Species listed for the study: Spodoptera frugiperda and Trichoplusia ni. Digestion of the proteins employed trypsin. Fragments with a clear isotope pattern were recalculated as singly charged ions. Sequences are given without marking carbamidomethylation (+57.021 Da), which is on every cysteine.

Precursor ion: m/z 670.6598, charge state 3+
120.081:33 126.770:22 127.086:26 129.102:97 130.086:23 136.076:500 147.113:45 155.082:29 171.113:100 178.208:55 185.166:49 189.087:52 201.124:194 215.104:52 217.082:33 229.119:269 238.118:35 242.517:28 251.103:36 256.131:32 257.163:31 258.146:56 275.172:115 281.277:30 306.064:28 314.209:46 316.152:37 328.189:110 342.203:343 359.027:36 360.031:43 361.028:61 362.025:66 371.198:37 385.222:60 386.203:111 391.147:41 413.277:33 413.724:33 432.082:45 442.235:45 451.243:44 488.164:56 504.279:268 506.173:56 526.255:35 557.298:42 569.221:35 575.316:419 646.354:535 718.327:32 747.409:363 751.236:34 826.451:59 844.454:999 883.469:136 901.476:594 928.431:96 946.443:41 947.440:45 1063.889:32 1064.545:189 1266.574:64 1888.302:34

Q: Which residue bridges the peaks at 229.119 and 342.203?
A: Difference 113.084, in line with leucine or isoleucine (L/I) (residue mass 113.084).

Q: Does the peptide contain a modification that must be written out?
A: No, none.

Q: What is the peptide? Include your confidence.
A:
1) LDIVDTSSDYGPTAATQQK - 0.99

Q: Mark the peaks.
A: y8 at 844.454, y9 at 901.476, y6 at 646.354, immonium Y at 136.076, y5 at 575.316, b3 at 342.203, b2 at 229.119, y4 at 504.279, a2 at 201.124, y10 at 1064.545, y9-H2O at 883.469, y2 at 275.172, y3-NH3 at 386.203, internal-DIV at 328.189, y1-H2O at 129.102, b9-H2O at 928.431, y3-H2O at 385.222, y8-H2O at 826.451, y2-NH3 at 258.146, internal-VD at 215.104, internal-TS at 189.087, a3 at 314.209, y1 at 147.113, b9 M+1 at 947.440, y9-H2O^2+ at 442.235, y9^2+ at 451.243, b9 at 946.443, internal-DTSS at 391.147, internal-VDT at 316.152, internal-GPT-H2O at 238.118, internal-DT at 217.082, y8-H2O^2+ at 413.724, internal-GPT at 256.131, y2-H2O at 257.163, internal-GP at 155.082, internal-GP-CO at 127.086, y1-NH3 at 130.086

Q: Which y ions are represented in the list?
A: y1, y2, y4, y5, y6, y8, y9 and y10.

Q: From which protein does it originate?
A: Hepatocyte growth factor-regulated tyrosine kinase substrate (LOC113491902, A0A7E5V9G4, Trichoplusia ni), residues 228 to 246.

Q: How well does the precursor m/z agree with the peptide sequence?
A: The calculated m/z is 670.6603, so the error is -0.7 ppm.

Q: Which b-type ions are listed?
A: b2, b3 and b9.